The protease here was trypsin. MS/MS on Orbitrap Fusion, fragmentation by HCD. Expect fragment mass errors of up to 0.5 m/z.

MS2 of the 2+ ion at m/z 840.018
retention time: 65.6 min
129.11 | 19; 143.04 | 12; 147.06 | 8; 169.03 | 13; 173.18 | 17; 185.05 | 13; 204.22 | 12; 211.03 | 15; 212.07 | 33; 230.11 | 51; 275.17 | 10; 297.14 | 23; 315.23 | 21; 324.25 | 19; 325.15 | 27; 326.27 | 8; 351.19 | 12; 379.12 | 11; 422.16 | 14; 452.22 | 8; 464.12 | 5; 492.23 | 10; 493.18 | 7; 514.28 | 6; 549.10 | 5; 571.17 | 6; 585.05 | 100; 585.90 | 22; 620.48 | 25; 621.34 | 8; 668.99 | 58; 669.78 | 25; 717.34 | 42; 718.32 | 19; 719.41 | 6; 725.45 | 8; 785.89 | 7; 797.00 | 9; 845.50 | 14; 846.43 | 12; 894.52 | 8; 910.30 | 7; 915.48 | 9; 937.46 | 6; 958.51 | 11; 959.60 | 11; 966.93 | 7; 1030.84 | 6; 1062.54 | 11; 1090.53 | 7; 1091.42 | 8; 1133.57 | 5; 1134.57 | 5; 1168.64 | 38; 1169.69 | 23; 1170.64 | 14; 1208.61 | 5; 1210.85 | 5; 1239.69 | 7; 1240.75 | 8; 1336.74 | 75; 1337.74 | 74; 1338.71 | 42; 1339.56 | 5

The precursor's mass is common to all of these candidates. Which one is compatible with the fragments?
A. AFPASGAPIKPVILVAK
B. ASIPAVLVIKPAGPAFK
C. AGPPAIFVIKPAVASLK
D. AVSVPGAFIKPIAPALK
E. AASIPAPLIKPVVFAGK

Option E: AASIPAPLIKPVVFAGK. Per candidate, the matched b and y ions number 1 for A, 5 for B, 4 for C, 4 for D and 16 for E.

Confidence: confident
Fragment ions: {"147.06": "y1", "204.22": "y2", "275.17": "y3", "717.34": "y7", "845.50": "y8", "958.51": "y9", "1168.64": "y11", "585.05": "y11^2", "1336.74": "y13", "668.99": "y13^2", "725.45": "y14^2", "143.04": "b2", "230.11": "b3", "129.11": "y1-18", "212.07": "b3-18", "325.15": "b4-18", "1240.75": "b13-17", "315.23": "a4", "422.16": "y4 or b5-18", "718.32": "y7 13C", "1169.69": "y11 13C", "1337.74": "y13 13C"}